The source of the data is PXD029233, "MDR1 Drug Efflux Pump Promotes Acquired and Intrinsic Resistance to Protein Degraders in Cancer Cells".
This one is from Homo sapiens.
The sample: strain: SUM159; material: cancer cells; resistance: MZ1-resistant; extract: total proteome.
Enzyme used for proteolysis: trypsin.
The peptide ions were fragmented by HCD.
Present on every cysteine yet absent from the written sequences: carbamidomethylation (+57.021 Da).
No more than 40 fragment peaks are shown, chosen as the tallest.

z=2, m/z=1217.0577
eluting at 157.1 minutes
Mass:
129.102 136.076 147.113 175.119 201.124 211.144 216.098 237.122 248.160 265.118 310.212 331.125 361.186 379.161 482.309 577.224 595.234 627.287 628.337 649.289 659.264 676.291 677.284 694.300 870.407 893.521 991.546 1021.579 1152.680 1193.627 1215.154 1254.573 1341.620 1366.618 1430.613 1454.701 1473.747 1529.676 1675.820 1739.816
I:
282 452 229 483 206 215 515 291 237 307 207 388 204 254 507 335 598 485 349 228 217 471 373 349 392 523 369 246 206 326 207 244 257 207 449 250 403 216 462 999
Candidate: TYNTDVPLVLM(+15.99)NSFNTDEDTK [90%]
Modifications: oxidation on M11; Formula: C104H161N25O40S; Bonds covered: 9 of 20; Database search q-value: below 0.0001; Organism: Homo sapiens; Measured neutral mass: 2432.101 Da; Residues the ladder does not order: T1-Y2, T4-D5, P7-L8, M11-D19
Fragment assignments: 1739.816 y15 | 595.234 b5 | 216.098 internal NT | 676.291 b6-H2O | 1675.820 y15-CH4SO | 136.076 imm Y | 1430.613 y12 | 870.407 y15^2 | 331.125 internal NTD | 677.284 b6-NH3 | 694.300 b6 | 577.224 b5-H2O | 265.118 b2 | 237.122 a2 | 129.102 y1-H2O | 379.161 b3 | 248.160 y2 | 147.113 y1 | 659.264 y11^2 | 1529.676 y13 | 211.144 internal PL | 310.212 internal VPL | 1366.618 y12-CH4SO